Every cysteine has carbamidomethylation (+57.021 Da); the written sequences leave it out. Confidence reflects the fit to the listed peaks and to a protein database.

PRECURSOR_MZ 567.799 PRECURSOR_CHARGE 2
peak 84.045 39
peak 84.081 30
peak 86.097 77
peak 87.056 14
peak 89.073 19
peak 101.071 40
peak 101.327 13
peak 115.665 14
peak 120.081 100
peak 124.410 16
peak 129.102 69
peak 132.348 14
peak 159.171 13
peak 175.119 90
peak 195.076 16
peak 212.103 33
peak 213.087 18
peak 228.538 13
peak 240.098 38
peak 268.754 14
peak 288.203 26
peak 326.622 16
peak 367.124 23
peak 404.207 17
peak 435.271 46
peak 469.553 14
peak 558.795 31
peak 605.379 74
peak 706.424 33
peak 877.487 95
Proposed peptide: QEGNTGLFLR
Confidence: almost certain
Close rivals: none
Theoretical neutral mass: 1133.5829 Da; Matched intensity: 67%; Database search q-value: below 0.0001; Protein's organism: Nitrososphaera viennensis; Order not shown by the fragments: Q1-E2, G3-N4, G6-L7
Fragment matches:
y1	175.119
y2	288.203
y3	435.271
y5	605.379
y6	706.424
y8	877.487
b2-H2O	240.098
a1	101.071
prec-H2O 2+	558.795
immonium E-H2O	84.045
immonium L/I	86.097
immonium N	87.056
immonium F	120.081

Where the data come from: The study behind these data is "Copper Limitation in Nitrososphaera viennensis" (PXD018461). Organism of origin: Nitrososphaera viennensis EN76. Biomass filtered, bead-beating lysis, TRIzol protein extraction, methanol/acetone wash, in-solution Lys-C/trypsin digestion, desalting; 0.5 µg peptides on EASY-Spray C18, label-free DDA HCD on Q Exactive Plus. Conditions of this sample: strain: EN76; material: cells; treatment: copper limitation (TETA chelator); time: 13 days; extract: TRIzol protein extract. Enzymatic digestion was performed using trypsin. The measurements were made on Q Exactive Plus. Multiply charged fragments may be listed at their singly charged m/z, since the data were charge-deconvoluted.